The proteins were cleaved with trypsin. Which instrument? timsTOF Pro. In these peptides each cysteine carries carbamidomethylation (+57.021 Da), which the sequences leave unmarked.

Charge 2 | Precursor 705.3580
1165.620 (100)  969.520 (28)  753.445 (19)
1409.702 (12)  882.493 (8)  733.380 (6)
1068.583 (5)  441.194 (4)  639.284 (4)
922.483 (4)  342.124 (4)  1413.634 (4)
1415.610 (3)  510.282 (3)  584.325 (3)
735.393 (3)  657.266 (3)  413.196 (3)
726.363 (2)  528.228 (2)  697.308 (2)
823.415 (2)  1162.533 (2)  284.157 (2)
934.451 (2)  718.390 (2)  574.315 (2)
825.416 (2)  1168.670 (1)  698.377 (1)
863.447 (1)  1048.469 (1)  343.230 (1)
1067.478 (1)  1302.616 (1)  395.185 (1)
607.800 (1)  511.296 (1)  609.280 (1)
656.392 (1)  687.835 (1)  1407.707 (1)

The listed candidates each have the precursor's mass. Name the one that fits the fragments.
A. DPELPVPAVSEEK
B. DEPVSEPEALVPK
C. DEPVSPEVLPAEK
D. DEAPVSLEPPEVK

Option: B; peptide: DEPVSEPEALVPK. Matched b and y ions: 2 for A, 11 for B, 7 for C and 1 for D.

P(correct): 0.99
Assignments: 343.230: y3, 656.392: y6, 753.445: y7, 882.493: y8, 969.520: y9, 1068.583: y10, 342.124: b3, 441.194: b4, 528.228: b5, 657.266: b6, 1067.478: b10, 574.315: y11-H2O++, 413.196: a4, 1409.702: prec, 284.157: internal PVS